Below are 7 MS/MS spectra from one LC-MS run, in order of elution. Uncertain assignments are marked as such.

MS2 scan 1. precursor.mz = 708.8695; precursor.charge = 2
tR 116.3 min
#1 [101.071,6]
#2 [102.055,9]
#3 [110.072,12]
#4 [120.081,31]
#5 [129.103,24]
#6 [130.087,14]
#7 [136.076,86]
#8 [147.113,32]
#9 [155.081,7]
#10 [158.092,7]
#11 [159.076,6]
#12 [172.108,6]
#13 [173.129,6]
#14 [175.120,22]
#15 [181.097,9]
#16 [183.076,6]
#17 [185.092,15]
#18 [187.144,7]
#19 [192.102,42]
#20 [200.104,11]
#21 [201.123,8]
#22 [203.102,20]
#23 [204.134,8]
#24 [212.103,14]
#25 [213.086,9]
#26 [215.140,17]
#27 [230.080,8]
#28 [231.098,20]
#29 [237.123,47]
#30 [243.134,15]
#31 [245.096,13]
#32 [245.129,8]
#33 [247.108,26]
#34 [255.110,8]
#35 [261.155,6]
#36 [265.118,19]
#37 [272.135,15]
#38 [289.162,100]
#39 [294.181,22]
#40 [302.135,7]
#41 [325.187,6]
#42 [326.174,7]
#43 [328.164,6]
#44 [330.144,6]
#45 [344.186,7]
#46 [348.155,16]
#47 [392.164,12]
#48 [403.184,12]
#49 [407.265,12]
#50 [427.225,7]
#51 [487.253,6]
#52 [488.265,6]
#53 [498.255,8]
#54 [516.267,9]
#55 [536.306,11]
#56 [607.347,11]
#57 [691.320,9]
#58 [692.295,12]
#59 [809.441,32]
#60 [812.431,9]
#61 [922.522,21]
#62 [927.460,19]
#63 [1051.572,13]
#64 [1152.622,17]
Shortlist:
1. YTTELTTAEIFK (99%)
Bonds covered: 9 of 11
Protein: Uncharacterized protein Y92H12BR.3 (Y92H12BR.3, Q9BPN8)
Specificity: one end was not made by the enzyme
Order taken from the database: Y1-T2
What each peak is:
  147.11 y(1)
  294.18 y(2)
  407.27 y(3)
  536.31 y(4)
  607.35 y(5)
  809.44 y(7)
  922.52 y(8)
  1051.57 y(9)
  1152.62 y(10)
  265.12 b(2)
  129.10 y(1)-18
  130.09 y(1)-17
  247.11 b(2)-18
  348.16 b(3)-18
  691.32 b(6)-18
  237.12 a(2)
  185.09 int(TT-18)
  187.14 int(LT-28)
  203.10 int(TT)
  213.09 int(TE-18)
  215.14 int(LT)
  231.10 int(TE)
  243.13 int(EL)
  302.14 int(TAE)
  403.18 int(TTAE)
  102.06 immonium E
  120.08 immonium F
  136.08 immonium Y

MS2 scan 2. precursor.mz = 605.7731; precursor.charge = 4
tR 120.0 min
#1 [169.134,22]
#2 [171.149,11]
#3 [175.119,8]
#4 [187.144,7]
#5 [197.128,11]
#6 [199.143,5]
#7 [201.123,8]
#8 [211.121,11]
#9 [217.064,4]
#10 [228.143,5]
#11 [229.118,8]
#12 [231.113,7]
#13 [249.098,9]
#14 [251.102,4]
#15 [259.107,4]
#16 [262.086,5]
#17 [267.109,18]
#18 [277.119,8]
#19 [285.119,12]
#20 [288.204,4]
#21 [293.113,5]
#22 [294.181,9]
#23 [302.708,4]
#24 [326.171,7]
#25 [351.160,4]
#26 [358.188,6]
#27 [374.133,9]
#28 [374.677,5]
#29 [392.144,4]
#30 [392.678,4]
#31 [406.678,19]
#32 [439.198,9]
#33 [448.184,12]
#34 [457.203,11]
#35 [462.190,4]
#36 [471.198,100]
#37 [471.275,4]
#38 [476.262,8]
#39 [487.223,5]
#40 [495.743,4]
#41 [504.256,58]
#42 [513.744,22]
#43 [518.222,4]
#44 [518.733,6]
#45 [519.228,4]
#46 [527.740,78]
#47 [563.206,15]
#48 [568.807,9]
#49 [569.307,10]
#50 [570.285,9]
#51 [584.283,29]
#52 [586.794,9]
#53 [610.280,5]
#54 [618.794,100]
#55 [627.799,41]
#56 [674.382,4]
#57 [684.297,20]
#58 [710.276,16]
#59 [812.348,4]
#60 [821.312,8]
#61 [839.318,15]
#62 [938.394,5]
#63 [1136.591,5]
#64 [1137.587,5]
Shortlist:
1. M[Oxidation]NREHQELLSMPVEFDYEH (98%)
Bonds covered: 14 of 18
Protein: Vitellogenin-6 (vit-6, P18948)
Specificity: one end was not made by the enzyme
Order taken from the database: M1-N2, R3-H5, E18-H19
What each peak is:
  285.12 y(2)
  448.18 y(3)
  563.21 y(4)
  710.28 y(5)
  839.32 y(6)
  938.39 y(7)
  518.22 y(8)^2
  262.09 b(2)
  684.30 b(5)
  812.35 b(6)
  406.68 b(6)^2
  471.20 b(7)^2
  527.74 b(8)^2
  584.28 b(9)^2
  627.80 b(10)^2
  267.11 y(2)-18
  821.31 y(6)-18
  462.19 b(7)-18^2
  518.73 b(8)-18^2
  519.23 b(8)-17^2
  618.79 b(10)-18^2
  169.13 int(PV-28)
  197.13 int(PV)
  201.12 int(LS)
  229.12 int(VE)
  259.11 int(EF-18)
  277.12 int(EF)
  293.11 int(YE)
  326.17 int(PVE)
  374.13 int(EFD-18)
  392.14 int(EFD)

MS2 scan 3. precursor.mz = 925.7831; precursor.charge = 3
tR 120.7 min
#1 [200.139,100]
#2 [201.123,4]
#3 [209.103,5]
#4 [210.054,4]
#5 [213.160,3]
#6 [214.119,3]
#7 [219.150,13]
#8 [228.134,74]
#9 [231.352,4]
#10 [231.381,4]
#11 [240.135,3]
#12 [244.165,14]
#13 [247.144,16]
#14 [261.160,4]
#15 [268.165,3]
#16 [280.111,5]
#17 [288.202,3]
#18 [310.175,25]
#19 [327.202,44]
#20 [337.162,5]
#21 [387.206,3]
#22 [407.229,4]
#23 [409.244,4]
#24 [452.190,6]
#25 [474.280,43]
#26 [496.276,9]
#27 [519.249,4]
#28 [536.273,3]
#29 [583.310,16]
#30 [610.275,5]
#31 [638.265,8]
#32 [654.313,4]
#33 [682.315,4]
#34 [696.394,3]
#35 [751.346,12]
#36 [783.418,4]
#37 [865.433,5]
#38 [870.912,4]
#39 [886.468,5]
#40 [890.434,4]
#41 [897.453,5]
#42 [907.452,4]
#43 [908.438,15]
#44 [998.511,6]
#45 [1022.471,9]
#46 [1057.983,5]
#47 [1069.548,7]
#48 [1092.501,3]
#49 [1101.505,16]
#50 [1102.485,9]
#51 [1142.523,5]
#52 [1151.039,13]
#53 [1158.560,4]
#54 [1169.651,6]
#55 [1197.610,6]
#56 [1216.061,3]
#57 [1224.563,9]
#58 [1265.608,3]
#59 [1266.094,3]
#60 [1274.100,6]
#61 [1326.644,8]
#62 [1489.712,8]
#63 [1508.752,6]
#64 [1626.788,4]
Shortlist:
1. NIVFVSATSDNHYEQATNSISSVYK as its M+1 isotope (99%)
Bonds covered: 20 of 24
Protein: Alpha-1,6-mannosyl-glycoprotein 2-beta-N-acetylglucosaminyltransferase (C16D9.4, Q22898)
Order taken from the database: N1-I2, T8-D10, Y24-K25
What each peak is:
  310.18 y(2)
  409.24 y(3)
  496.28 y(4)
  583.31 y(5)
  696.39 y(6)
  783.42 y(7)
  897.45 y(8)
  998.51 y(9)
  1069.55 y(10)
  1197.61 y(11)
  1326.64 y(12)
  1489.71 y(13)
  1626.79 y(14)
  870.91 y(15)^2
  1022.47 y(18)^2
  1057.98 y(19)^2
  1101.51 y(20)^2
  1151.04 y(21)^2
  1224.56 y(22)^2
  1274.10 y(23)^2
  228.13 b(2)
  327.20 b(3)
  1092.50 y(20)-18^2
  1142.52 y(21)-17^2
  1216.06 y(22)-17^2
  1265.61 y(23)-17^2
  200.14 a(2)
  201.12 int(SI)
  213.16 int(IV)
  219.15 int(VF-28)
  247.14 int(VF)

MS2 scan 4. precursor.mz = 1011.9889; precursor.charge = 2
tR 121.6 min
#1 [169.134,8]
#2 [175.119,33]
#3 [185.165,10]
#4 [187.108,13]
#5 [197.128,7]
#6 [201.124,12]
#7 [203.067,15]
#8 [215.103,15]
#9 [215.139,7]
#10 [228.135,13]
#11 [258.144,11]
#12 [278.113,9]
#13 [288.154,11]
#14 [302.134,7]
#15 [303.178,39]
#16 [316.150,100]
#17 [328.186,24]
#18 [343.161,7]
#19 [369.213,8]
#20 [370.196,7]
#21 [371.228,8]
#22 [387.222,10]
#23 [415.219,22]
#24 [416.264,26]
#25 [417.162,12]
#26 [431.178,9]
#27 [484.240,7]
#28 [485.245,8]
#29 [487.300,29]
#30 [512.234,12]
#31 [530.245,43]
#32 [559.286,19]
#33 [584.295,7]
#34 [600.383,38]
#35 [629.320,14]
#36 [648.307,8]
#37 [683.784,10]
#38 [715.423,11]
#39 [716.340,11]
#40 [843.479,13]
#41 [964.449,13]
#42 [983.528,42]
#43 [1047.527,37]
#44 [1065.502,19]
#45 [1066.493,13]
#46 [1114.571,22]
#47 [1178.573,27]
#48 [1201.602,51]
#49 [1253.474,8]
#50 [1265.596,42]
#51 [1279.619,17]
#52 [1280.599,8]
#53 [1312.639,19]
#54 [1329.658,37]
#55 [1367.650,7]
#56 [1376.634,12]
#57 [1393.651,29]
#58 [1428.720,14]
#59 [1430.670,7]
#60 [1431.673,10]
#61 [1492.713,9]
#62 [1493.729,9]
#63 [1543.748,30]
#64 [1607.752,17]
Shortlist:
1. SDLVDVQSMGM[Oxidation]QDLAIQR as its M+1 isotope (99%)
Bonds covered: 14 of 17
Protein: Protein containing ALS2cr12 (ALS2CR12) signature (B0507.8, Q22882)
Order taken from the database: S1-D2, G10-M11, Q12-D13
What each peak is:
  175.12 y(1)
  303.18 y(2)
  416.26 y(3)
  487.30 y(4)
  600.38 y(5)
  843.48 y(7)
  1047.53 y(9)
  1178.57 y(10)
  1265.60 y(11)
  1393.65 y(12)
  1492.71 y(13)
  1607.75 y(14)
  203.07 b(2)
  316.15 b(3)
  415.22 b(4)
  530.25 b(5)
  629.32 b(6)
  983.53 y(9)-64
  1114.57 y(10)-64
  1201.60 y(11)-64
  1329.66 y(12)-64
  1376.63 y(12)-17
  1428.72 y(13)-64
  1543.75 y(14)-64
  512.23 b(5)-18
  288.15 a(3)
  387.22 a(4)
  187.11 int(VD-28)
  215.10 int(VD)
  228.14 int(VQ)
  328.19 int(DLV)
  343.16 int(DVQ)
  1493.73 y(13)+i

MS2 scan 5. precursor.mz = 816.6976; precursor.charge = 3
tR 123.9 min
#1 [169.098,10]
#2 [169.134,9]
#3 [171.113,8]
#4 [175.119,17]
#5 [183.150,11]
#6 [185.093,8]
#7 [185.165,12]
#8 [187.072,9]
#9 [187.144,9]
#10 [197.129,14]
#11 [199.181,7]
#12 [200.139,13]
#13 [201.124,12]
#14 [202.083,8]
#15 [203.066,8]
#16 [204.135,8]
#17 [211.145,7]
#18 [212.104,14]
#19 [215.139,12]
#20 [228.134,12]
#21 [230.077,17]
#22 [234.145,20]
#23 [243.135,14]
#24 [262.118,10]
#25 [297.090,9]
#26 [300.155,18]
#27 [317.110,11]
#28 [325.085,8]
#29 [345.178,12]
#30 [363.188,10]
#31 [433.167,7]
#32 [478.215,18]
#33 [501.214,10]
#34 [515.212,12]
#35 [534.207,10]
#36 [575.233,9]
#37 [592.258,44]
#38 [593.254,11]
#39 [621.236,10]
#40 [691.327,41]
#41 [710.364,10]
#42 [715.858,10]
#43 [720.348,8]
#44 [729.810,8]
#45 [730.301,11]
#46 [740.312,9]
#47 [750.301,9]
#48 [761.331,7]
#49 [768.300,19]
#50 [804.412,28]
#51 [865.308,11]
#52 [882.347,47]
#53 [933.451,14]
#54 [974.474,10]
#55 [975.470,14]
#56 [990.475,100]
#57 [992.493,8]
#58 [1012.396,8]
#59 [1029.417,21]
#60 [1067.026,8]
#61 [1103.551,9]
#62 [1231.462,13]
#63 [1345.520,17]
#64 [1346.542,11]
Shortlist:
1. NAD[Dehydrated]HNSFNFSDNIGEIVNDESK (80%)
What each peak is:
  234.15 y(2)
  363.19 y(3)
  478.22 y(4)
  592.26 y(5)
  691.33 y(6)
  804.41 y(7)
  933.45 y(8)
  990.48 y(9)
  1103.55 y(10)
  534.21 b(5)
  621.24 b(6)
  768.30 b(7)
  882.35 b(8)
  1029.42 b(9)
  515.21 b(9)^2
  1231.46 b(11)
  1345.52 b(12)
  729.81 b(13)^2
  345.18 y(3)-18
  575.23 y(5)-17
  750.30 b(7)-18
  433.17 b(8)-17^2
  1012.40 b(9)-17
  740.31 a(7)
  171.11 int(IG)
  187.07 int(GE)
  200.14 int(NI-28)
  202.08 int(NS)
  203.07 int(SD)
  215.14 int(EI-28)
  228.13 int(NI)
  230.08 int(DN)
  243.14 int(EI)
  262.12 int(FN)
  300.16 int(IGE)
  317.11 int(SDN)

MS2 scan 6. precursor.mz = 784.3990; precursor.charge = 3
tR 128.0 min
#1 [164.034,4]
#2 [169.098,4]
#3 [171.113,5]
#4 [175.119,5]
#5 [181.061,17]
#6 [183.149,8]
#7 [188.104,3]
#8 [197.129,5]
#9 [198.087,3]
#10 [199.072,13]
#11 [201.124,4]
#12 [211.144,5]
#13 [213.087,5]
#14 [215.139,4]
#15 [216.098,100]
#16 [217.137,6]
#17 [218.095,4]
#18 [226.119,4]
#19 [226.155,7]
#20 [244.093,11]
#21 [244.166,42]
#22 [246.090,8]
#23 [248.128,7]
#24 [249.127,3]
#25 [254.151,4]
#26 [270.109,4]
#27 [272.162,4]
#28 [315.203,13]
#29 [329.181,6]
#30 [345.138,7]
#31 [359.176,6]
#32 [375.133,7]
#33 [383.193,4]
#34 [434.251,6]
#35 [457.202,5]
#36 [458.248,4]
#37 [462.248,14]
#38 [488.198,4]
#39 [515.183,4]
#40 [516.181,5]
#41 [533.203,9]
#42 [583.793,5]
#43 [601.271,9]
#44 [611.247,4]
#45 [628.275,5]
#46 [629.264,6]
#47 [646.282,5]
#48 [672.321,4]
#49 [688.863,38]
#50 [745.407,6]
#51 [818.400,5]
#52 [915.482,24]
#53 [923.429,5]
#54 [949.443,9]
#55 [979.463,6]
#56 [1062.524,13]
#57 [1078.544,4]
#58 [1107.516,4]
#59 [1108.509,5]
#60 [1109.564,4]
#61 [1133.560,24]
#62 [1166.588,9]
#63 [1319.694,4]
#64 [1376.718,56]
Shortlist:
1. SQIGTENMIPIGGHPQMMIAPK as its M+1 isotope (90%)
Bonds covered: 9 of 21
Protein: Peroxisomal membrane protein PEX14 (prx-14, Q93930)
Order taken from the database: S1-Q2, G4-M8, P10-I11, G13-H14, P15-I19, P21-K22
What each peak is:
  244.17 y(2)
  315.20 y(3)
  915.48 y(8)
  458.25 y(8)^2
  1109.56 y(10)
  1166.59 y(11)
  583.79 y(11)^2
  1376.72 y(13)
  688.86 y(13)^2
  745.41 y(14)^2
  216.10 b(2)
  329.18 b(3)
  226.16 y(2)-18
  198.09 b(2)-18
  199.07 b(2)-17
  188.10 a(2)
  169.10 int(AP)
  171.11 int(IG)
  183.15 int(IP-28)
  211.14 int(IP)
  218.10 int(NM-28)
  226.12 int(PQ)
  244.09 int(EN)
  246.09 int(NM)
  254.15 int(IGT-18)
  272.16 int(IGT)
  345.14 int(TEN)
  359.18 int(NMI)
  375.13 int(ENM)
  462.25 int(PIGGH)
  488.20 int(PQMM)
  672.32 int(PQMMIA)

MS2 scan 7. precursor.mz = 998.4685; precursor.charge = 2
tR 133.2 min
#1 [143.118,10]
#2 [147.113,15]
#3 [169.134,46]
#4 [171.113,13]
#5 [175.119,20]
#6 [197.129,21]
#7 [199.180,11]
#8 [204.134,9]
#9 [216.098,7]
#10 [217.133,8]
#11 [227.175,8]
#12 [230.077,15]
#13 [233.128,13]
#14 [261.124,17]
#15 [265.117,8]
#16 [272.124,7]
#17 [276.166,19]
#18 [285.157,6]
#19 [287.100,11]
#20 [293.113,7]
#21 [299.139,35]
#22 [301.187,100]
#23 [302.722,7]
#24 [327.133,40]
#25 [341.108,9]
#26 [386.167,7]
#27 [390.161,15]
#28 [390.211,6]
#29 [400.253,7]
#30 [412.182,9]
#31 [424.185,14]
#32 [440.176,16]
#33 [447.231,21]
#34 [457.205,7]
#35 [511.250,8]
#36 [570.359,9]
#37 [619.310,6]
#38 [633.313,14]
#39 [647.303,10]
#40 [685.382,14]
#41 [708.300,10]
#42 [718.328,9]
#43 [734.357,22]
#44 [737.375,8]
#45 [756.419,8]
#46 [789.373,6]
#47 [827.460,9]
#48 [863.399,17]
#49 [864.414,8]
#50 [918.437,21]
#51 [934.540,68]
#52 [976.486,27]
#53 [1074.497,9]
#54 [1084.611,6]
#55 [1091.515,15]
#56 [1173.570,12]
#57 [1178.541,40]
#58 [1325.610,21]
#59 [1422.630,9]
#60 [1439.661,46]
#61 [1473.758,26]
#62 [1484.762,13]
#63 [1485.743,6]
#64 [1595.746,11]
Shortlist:
1. LLEPFSQM[Oxidation]DPIGMEDTR as its M+1 isotope (55%)
What each peak is:
  175.12 y(1)
  276.17 y(2)
  708.30 y(6)
  918.44 y(8)
  227.18 b(2)
  199.18 a(2)

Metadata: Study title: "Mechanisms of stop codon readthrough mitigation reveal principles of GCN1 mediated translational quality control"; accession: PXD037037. Organisms in this study: Caenorhabditis elegans and Homo sapiens. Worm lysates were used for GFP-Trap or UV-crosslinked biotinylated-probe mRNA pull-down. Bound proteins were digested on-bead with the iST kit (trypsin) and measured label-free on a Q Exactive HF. Digestion enzyme: trypsin. Setup: Q Exactive HF, HCD.